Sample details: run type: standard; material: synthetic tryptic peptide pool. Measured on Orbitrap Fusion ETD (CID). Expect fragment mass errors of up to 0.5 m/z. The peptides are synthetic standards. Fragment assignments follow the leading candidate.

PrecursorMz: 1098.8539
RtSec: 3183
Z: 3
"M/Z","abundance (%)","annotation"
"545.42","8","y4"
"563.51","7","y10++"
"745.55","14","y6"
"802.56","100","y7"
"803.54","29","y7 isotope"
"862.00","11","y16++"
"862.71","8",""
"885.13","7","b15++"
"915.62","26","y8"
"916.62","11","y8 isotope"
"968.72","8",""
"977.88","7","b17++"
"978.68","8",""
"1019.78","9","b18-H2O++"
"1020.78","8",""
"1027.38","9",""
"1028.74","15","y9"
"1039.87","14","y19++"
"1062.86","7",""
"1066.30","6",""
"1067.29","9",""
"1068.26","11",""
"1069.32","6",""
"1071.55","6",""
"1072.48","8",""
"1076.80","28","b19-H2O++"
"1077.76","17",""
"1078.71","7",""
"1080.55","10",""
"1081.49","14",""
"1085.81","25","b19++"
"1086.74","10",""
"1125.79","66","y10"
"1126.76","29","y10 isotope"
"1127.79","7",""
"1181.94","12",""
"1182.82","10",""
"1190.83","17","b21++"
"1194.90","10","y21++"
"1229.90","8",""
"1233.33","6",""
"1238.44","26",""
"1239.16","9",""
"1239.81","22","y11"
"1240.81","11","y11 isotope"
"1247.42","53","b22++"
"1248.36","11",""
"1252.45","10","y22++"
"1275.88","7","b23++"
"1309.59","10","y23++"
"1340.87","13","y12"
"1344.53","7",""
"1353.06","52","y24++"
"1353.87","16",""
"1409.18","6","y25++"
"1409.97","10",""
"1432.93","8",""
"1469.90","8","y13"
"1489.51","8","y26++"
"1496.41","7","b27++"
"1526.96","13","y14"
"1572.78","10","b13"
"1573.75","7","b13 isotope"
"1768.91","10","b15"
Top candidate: SETC[+57.0215]ISNDFYSHMPVGETNPLIGSLLQER (prob. 0.99)
PTMs: carbamidomethylation on C4; Elemental formula: C141H220N38O49S2; Monoisotopic mass: 3293.5333 Da; Mass error: +2.0 ppm; Matched intensity: 70%; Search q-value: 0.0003; Residues the ladder does not order: S1-T3, F9-Y10, S11-M13, P14-V15, S24-L25, L26-Q27, E28-R29